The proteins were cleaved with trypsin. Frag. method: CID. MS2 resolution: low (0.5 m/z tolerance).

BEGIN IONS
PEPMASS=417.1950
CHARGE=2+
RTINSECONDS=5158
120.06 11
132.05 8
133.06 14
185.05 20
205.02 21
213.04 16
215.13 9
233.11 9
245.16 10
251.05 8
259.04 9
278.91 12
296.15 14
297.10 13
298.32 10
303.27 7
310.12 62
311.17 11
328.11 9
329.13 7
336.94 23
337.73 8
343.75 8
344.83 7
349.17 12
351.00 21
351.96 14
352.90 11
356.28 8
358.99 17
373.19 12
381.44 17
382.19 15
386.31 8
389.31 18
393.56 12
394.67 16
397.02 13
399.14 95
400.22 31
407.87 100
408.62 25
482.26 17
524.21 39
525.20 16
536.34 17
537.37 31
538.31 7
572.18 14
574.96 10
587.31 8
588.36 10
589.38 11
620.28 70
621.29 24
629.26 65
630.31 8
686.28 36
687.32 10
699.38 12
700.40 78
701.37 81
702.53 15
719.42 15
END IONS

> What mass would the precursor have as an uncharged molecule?
Computed: 832.375 Da. Method: (m/z − 1.00728) × 2.

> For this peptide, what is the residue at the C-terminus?
Lysine (K).

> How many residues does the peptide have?
The peptide has 7 residues.

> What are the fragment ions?
b2: 205.02
y2: 310.12
y6^2: 343.75
prec-H2O^2: 407.87
y4: 482.26
b5: 524.21
b5 isotope: 525.20
y5: 629.26
y5 isotope: 630.31
y6: 686.28

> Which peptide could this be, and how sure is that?
FGFGDYK
Probability correct: 0.95
Not ruled out: none in contention

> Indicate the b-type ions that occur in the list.
b2 and b5.